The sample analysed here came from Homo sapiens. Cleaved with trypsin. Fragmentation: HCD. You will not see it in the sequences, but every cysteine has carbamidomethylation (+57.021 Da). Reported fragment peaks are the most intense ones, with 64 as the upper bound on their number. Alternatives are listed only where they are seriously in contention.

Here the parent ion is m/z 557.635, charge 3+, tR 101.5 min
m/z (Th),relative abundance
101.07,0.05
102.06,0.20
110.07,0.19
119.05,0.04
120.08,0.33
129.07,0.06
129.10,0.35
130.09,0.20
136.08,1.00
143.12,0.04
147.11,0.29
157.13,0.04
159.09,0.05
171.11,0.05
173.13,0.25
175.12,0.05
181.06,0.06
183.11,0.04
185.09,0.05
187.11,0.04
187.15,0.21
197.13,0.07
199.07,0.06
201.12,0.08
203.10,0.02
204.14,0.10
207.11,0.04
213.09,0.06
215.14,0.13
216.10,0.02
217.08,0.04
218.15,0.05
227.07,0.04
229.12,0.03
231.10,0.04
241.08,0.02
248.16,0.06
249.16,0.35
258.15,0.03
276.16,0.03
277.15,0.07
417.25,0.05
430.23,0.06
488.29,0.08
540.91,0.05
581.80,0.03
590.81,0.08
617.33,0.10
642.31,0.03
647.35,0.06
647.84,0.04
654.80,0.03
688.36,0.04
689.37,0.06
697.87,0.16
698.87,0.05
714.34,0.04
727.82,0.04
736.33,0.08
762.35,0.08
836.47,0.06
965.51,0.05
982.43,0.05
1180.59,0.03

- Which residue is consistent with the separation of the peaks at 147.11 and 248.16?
  With a residue mass of 101.05, threonine (T) matches the gap of 101.05.

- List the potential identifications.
  YLTLNTESTRIMTK [99%]

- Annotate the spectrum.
  E immonium 102.06 | y1-H2O 129.10 | y1-NH3 130.09 | Y immonium 136.08 | y1 147.11 | y2 248.16 | a2 249.16 | b2 277.15 | internal-TLNT 430.23 | b10-NH3²⁺ 581.80 | y10²⁺ 590.81 | y11²⁺ 647.35 | b6-H2O 688.36 | y12²⁺ 697.87 | y7 836.47 | y8 965.51 | y10 1180.59

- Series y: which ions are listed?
  y1, y2, y7, y8, y10, y11 and y12.

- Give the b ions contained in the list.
  b2.

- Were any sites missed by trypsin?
  1: after R10.